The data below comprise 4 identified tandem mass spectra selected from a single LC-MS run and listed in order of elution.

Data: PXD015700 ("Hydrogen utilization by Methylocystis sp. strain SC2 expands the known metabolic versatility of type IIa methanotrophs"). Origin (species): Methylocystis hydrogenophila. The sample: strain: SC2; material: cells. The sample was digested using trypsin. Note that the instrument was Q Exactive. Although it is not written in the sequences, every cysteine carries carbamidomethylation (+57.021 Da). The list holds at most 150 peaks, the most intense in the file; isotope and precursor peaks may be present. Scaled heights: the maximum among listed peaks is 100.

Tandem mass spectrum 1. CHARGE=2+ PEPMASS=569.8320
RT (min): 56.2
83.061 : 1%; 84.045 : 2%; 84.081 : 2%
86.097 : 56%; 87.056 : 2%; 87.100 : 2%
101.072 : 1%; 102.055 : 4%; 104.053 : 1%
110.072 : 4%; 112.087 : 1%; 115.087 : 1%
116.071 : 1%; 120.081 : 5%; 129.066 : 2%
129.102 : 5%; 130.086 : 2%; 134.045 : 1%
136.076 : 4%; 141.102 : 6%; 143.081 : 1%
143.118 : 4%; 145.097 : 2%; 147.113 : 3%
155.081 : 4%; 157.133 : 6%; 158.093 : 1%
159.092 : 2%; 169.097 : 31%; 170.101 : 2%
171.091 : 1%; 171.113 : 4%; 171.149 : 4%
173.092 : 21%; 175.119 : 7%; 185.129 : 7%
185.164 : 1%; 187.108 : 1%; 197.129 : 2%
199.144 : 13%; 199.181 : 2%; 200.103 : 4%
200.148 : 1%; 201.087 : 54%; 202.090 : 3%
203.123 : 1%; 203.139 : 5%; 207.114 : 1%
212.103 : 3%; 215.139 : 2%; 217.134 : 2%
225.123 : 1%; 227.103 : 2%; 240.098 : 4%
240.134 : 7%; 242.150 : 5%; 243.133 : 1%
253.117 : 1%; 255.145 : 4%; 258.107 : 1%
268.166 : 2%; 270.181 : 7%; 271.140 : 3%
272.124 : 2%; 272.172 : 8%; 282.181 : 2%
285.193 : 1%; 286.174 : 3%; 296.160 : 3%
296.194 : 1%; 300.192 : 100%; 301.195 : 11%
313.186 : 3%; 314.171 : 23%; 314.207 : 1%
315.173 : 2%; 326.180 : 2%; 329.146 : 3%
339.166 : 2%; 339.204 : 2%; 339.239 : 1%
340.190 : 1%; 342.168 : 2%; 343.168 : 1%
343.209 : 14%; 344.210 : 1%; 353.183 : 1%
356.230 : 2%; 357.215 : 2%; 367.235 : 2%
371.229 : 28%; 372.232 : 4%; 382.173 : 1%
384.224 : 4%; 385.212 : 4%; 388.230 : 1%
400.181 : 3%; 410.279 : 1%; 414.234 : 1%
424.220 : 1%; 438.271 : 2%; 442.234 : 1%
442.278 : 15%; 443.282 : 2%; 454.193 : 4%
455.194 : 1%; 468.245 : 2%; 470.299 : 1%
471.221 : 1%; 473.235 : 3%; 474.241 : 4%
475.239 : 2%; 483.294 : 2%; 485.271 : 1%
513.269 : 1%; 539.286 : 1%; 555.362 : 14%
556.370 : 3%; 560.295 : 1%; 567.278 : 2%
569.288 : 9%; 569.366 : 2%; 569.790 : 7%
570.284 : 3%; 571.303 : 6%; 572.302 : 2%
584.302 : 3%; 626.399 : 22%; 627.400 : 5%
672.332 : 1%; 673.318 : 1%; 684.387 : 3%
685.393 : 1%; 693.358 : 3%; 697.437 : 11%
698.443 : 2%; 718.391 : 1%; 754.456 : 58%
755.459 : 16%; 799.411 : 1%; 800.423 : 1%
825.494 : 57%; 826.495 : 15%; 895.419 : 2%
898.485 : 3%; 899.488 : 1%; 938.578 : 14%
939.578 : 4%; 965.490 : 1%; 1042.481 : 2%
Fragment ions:
- 175.12: y_1
- 272.17: y_2
- 343.21: y_3
- 442.28: y_4
- 555.36: y_5
- 626.40: y_6
- 697.44: y_7
- 754.46: y_8
- 825.49: y_9
- 938.58: y_10
- 201.09: b_2
- 314.17: b_3
- 385.21: b_4
- 442.23: b_5
- 513.27: b_6
- 584.30: b_7
- 158.09: y_1-NH3
- 255.15: y_2-NH3
- 326.18: y_3-NH3
- 296.16: b_3-H2O
- 424.22: b_5-H2O
- 173.09: a_2
- 286.17: a_3
- 357.22: a_4
- 414.23: a_5
- 485.27: a_6
- 101.07: int. AG-CO
- 115.09: int. AA-CO
- 129.07: int. AG
- 141.10: int. AP-CO
- 143.08: int. AA
- 143.12: int. VA-CO
- 157.13: int. IA-CO
- 169.10: int. AP
- 171.11: int. VA
- 185.13: int. IA
- 200.10: int. AGA
- 215.14: int. EI-CO
- 225.12: int. EI-H2O
- 242.15: int. IAG
- 243.13: int. EI
- 268.17: int. VAP
- 271.14: int. AGAA
- 313.19: int. IAGA
- 84.05: imm. E-H2O
- 86.10: imm. L/I
- 102.06: imm. E
- 112.09: imm. R-NH3
- 87.10: imm. L/I isotope
- 170.10: int. AP isotope
- 202.09: b_2 isotope
- 315.17: b_3 isotope
- 344.21: y_3 isotope
- 443.28: y_4 isotope
- 556.37: y_5 isotope
- 627.40: y_6 isotope
- 698.44: y_7 isotope
- 755.46: y_8 isotope
- 826.50: y_9 isotope
- 939.58: y_10 isotope
Suggested sequence: AEIAGAALVAPR
Conf.: 99%
Modifications: none; Share of listed intensity explained: 61%; Bond coverage: 10 of 11

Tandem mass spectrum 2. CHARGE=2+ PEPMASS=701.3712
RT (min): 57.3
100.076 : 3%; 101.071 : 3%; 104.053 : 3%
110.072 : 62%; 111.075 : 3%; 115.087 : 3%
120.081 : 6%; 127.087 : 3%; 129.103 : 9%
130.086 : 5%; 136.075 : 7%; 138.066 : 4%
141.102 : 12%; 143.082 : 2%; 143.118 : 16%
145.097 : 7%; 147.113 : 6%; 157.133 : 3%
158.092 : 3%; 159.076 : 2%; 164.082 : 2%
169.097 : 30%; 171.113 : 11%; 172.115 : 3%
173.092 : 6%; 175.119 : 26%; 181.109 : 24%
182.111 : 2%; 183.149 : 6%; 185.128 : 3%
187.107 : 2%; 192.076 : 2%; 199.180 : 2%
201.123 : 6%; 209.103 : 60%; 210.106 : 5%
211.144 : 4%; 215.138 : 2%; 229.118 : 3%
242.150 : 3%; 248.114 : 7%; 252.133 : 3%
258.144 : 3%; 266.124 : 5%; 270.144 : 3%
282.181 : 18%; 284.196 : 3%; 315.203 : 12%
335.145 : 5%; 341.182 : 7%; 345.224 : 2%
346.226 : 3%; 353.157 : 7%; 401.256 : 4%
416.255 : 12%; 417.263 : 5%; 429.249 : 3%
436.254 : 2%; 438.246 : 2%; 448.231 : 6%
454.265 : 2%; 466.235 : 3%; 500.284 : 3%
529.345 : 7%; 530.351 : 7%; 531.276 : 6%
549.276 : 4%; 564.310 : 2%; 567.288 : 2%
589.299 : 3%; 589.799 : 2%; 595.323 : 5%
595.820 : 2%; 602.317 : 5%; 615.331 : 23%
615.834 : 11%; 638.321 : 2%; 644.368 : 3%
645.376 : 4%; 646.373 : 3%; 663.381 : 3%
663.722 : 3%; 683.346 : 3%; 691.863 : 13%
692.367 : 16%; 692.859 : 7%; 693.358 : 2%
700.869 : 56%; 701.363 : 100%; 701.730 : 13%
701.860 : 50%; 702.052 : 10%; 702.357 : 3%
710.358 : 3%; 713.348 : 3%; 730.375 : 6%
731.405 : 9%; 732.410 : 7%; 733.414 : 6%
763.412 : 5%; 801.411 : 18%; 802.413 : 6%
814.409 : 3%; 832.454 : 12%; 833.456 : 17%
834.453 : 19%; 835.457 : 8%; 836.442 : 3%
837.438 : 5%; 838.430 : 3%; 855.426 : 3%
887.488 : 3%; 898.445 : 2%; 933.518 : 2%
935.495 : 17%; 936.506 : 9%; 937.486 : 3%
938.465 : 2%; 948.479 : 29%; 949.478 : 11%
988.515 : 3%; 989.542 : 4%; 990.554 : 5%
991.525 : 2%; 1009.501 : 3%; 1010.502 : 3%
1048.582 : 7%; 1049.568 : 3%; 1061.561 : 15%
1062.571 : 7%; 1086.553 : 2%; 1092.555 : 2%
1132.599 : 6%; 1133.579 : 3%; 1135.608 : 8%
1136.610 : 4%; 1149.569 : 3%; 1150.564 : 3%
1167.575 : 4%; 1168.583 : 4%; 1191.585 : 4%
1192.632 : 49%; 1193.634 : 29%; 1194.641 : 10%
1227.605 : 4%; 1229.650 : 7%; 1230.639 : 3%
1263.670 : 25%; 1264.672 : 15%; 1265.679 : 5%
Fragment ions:
- 147.11: y_1
- 315.20: y_3
- 416.26: y_4
- 531.28: y_5
- 602.32: y_6
- 730.38: y_7
- 801.41: y_8
- 948.48: y_9
- 1061.56: y_10
- 1132.60: y_11
- 1229.65: y_12
- 615.33: y_12++
- 173.09: b_2
- 270.14: b_3
- 341.18: b_4
- 454.27: b_5
- 129.10: y_1-H2O
- 130.09: y_1-NH3
- 201.12: y_2-NH3
- 713.35: y_7-NH3
- 466.24: y_9-NH3++
- 252.13: b_3-H2O
- 436.25: b_5-H2O
- 1167.58: b_12-NH3
- 145.10: a_2
- 242.15: a_3
- 692.37: precursor-H2O++
- 282.18: int. PAL
- 429.25: int. PALF
- 500.28: int. PALFA
- 101.07: imm. Q
- 120.08: imm. F
- 417.26: y_4 isotope
- 615.83: y_12++ isotope
- 802.41: y_8 isotope
- 949.48: y_9 isotope
- 1062.57: y_10 isotope
- 1168.58: b_12-NH3 isotope
Suggested sequence: ATPALFAQADTPAK
Conf.: 99%
Modifications: none; Share of listed intensity explained: 23%; Bond coverage: 11 of 13

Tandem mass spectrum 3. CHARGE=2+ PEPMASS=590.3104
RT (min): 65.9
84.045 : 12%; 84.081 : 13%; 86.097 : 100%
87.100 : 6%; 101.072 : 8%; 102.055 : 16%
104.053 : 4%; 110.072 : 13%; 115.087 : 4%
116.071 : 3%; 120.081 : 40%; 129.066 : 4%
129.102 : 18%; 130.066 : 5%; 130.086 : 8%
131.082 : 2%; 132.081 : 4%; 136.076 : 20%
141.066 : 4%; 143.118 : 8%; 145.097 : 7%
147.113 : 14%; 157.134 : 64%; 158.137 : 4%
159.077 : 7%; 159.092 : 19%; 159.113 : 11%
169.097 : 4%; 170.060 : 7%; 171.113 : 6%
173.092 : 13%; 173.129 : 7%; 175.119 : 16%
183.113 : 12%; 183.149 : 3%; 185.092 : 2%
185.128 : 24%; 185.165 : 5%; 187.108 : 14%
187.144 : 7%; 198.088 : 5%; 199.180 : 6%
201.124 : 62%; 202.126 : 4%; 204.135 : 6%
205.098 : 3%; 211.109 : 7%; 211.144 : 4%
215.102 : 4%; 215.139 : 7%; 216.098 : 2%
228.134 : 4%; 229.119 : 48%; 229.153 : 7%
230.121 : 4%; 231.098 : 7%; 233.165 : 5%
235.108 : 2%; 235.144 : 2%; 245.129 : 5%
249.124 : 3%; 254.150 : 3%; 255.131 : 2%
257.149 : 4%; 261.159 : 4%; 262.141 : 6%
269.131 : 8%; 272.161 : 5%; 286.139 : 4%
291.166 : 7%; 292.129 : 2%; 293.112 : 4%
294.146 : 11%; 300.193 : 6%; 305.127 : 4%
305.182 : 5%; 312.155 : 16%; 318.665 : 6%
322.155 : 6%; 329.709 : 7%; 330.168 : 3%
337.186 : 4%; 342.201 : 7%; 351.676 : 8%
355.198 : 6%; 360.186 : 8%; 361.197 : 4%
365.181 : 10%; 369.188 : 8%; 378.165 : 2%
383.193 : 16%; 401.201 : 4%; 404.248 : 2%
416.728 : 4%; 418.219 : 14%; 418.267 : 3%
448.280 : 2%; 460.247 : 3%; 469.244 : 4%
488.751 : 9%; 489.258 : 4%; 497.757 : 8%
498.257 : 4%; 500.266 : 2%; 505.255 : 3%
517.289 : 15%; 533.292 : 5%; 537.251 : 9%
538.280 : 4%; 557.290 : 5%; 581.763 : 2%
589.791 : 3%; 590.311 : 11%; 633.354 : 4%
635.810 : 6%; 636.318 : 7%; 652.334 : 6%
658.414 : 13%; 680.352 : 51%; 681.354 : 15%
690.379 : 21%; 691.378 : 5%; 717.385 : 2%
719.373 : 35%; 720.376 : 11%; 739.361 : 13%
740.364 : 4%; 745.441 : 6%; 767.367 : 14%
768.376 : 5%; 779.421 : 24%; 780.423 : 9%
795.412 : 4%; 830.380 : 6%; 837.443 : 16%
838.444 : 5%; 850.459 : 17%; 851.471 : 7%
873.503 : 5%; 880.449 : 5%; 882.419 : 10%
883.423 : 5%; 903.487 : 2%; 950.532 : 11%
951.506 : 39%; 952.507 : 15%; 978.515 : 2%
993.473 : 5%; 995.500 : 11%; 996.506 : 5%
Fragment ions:
- 175.12: y_1
- 361.20: y_2
- 418.22: y_3
- 517.29: y_4
- 680.35: y_5
- 779.42: y_6
- 850.46: y_7
- 951.51: y_8
- 229.12: b_2
- 330.17: b_3
- 401.20: b_4
- 211.11: b_2-H2O
- 312.16: b_3-H2O
- 383.19: b_4-H2O
- 102.06: a_1
- 201.12: a_2
- 590.31: precursor++
- 254.15: int. VTA-H2O
- 272.16: int. VTA
- 84.05: imm. E-H2O
- 136.08: imm. Y
- 159.09: imm. W
- 202.13: a_2 isotope
- 230.12: b_2 isotope
- 681.35: y_5 isotope
- 780.42: y_6 isotope
- 952.51: y_8 isotope
Suggested sequence: EVTAVYVGWR
Conf.: 99%
Modifications: none; Share of listed intensity explained: 32%; Bond coverage: 8 of 9

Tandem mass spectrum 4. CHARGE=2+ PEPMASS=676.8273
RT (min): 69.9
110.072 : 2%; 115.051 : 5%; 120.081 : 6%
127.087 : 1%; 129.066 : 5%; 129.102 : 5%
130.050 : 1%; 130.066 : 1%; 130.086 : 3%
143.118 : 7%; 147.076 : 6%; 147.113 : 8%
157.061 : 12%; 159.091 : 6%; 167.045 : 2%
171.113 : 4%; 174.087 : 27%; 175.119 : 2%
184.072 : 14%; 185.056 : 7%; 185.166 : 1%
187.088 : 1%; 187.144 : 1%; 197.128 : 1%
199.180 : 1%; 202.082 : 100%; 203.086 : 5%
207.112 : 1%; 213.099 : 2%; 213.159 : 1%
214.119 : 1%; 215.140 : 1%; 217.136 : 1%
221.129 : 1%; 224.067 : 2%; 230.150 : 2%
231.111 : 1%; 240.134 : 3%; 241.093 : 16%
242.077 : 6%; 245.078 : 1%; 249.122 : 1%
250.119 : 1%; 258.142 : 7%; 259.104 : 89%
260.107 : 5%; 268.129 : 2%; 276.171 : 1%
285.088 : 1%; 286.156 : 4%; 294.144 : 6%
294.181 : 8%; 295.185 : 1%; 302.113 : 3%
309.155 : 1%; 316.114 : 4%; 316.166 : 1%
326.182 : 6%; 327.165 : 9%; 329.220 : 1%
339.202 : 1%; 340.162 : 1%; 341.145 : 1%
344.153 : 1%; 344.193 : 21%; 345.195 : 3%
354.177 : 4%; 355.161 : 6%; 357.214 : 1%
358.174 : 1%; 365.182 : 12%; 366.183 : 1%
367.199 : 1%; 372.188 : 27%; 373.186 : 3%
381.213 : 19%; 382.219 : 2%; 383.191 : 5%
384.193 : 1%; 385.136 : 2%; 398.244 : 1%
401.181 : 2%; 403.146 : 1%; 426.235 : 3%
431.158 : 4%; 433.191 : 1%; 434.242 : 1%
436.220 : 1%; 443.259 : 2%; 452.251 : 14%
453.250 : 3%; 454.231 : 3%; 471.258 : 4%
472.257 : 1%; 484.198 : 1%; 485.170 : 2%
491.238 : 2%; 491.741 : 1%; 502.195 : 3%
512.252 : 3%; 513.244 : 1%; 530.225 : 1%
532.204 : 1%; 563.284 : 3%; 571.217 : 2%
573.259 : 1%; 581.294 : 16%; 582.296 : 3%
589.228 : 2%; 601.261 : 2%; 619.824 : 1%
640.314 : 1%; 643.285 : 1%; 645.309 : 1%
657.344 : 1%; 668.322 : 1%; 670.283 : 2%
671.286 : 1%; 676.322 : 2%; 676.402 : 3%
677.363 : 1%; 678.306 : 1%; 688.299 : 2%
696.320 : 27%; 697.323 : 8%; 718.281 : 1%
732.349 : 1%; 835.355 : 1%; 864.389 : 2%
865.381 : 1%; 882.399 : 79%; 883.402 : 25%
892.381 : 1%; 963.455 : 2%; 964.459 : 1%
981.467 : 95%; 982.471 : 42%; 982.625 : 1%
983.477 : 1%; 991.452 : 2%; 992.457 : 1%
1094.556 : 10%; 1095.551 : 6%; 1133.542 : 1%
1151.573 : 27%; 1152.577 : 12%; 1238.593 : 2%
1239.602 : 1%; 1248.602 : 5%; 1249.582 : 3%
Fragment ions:
- 147.11: y_1
- 294.18: y_2
- 381.21: y_3
- 452.25: y_4
- 581.29: y_5
- 696.32: y_6
- 882.40: y_7
- 981.47: y_8
- 491.24: y_8++
- 1094.56: y_9
- 1151.57: y_10
- 202.08: b_2
- 259.10: b_3
- 372.19: b_4
- 471.26: b_5
- 129.10: y_1-H2O
- 130.09: y_1-NH3
- 276.17: y_2-H2O
- 434.24: y_4-H2O
- 563.28: y_5-H2O
- 864.39: y_7-H2O
- 865.38: y_7-NH3
- 433.19: y_7-NH3++
- 963.46: y_8-H2O
- 184.07: b_2-H2O
- 185.06: b_2-NH3
- 241.09: b_3-H2O
- 242.08: b_3-NH3
- 354.18: b_4-H2O
- 355.16: b_4-NH3
- 454.23: b_5-NH3
- 640.31: b_6-NH3
- 174.09: a_2
- 231.11: a_3
- 344.19: a_4
- 443.26: a_5
- 143.12: int. GI-CO
- 171.11: int. GI
- 185.17: int. IV-CO
- 213.16: int. IV
- 245.08: int. DE
- 286.16: int. VW
- 302.11: int. WD
- 316.11: int. DEA
- 357.21: int. SGIV
- 401.18: int. VWD
- 403.15: int. DEAS
- 431.16: int. WDE
- 502.20: int. WDEA
- 530.23: int. VWDE
- 120.08: imm. F
- 159.09: imm. W
- 203.09: b_2 isotope
- 260.11: b_3 isotope
- 295.19: y_2 isotope
- 345.20: a_4 isotope
- 382.22: y_3 isotope
- 453.25: y_4 isotope
- 491.74: y_8++ isotope
- 582.30: y_5 isotope
- 697.32: y_6 isotope
- 883.40: y_7 isotope
- 964.46: y_8-H2O isotope
- 982.47: y_8 isotope
- 983.48: y_8 2nd isotope
- 1095.55: y_9 isotope
- 1152.58: y_10 isotope
Suggested sequence: NSGIVWDEASFK
Conf.: 99%
Modifications: none; Share of listed intensity explained: 83%; Bond coverage: 10 of 11